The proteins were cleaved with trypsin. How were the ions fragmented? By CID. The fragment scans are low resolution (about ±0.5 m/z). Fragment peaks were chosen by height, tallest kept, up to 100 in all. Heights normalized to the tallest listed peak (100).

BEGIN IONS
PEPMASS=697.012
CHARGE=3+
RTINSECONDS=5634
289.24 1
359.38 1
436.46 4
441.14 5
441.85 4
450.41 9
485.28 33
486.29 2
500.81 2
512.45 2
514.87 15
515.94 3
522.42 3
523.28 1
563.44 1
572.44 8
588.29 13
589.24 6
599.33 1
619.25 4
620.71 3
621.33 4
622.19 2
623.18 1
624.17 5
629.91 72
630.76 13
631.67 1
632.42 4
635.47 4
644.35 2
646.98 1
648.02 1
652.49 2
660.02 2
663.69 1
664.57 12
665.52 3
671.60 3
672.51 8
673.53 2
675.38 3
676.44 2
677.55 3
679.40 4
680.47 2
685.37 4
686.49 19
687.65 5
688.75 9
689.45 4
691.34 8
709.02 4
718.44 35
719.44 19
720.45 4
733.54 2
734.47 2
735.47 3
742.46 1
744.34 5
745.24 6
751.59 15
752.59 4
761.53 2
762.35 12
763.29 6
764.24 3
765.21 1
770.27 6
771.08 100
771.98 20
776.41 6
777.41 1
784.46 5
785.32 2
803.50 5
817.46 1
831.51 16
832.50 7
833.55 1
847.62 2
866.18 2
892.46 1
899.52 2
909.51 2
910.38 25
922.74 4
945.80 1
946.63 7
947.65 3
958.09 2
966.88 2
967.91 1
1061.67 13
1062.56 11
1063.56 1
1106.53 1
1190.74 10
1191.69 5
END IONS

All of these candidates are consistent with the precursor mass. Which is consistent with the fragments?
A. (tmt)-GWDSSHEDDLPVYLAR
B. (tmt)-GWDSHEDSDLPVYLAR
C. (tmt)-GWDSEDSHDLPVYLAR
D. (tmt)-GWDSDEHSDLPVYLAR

Answer: A
For the b and y ions, the match counts are 24 for A, 17 for B, 17 for C and 17 for D.

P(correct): 99%
Matched peaks:
- b6++, 450.41
- b7++, 514.87
- b8++, 572.44
- b3, 588.29
- b3 iso1, 589.24
- b9++, 629.91
- y11++, 664.57
- b4, 675.38
- b10++, 686.49
- y6, 718.44
- y6 iso1, 719.44
- b5-H2O, 744.34
- y13++, 751.59
- b5, 762.35
- b5 iso1, 763.29
- b12++, 784.46
- y7, 831.51
- y7 iso1, 832.50
- y8, 946.63
- y8 iso1, 947.65
- y9, 1061.67
- y10, 1190.74
- y10 iso1, 1191.69